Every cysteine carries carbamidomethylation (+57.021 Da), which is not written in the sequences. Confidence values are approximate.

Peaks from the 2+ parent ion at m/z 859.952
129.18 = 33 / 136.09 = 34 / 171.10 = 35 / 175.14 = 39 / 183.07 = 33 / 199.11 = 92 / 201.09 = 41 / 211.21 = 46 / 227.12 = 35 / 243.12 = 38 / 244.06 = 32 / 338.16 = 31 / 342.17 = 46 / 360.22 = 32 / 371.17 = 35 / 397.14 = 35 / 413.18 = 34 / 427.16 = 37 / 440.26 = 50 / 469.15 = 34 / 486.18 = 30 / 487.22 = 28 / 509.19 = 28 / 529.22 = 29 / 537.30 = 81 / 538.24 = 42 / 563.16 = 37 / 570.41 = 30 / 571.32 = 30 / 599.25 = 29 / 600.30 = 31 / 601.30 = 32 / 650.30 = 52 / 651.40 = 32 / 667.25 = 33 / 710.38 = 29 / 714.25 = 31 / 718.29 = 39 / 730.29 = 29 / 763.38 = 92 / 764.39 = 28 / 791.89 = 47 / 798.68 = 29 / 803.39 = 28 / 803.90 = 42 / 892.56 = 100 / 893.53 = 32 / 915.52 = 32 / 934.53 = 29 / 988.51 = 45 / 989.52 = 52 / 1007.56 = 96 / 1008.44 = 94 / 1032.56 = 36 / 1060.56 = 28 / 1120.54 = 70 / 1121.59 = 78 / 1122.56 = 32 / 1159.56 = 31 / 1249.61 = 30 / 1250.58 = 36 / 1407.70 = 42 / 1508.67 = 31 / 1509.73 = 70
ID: LPTGTEIDEIIGAAYR - 99%
Formula: C76H123N19O26
Calculated mass: 1717.8887 Da
Share of listed intensity explained: 33%
Bond coverage: 12 of 15
Species: Trichodesmium erythraeum
Precursor neutral mass: 1717.889 Da
Order not shown by the fragments: G4-T5, G12-A14
Peak annotations: 136.09 Y immonium; 175.14 y1; 183.07 a2; 211.21 b2; 338.16 y2; 537.30 y5; 599.25 b6; 650.30 y6; 763.38 y7; 764.39 y7 M+1; 803.39 y15 2+; 892.56 y8; 893.53 y8 M+1; 1007.56 y9; 1120.54 y10; 1249.61 y11; 1407.70 y13; 1508.67 y14

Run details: Sampled organism(s): Trichodesmium erythraeum IMS101. Experimental condition: strain: IMS101. Proteolysis was carried out with trypsin. Instrument for these spectra: Orbitrap Fusion. The fragment scans are low resolution (about ±0.5 m/z).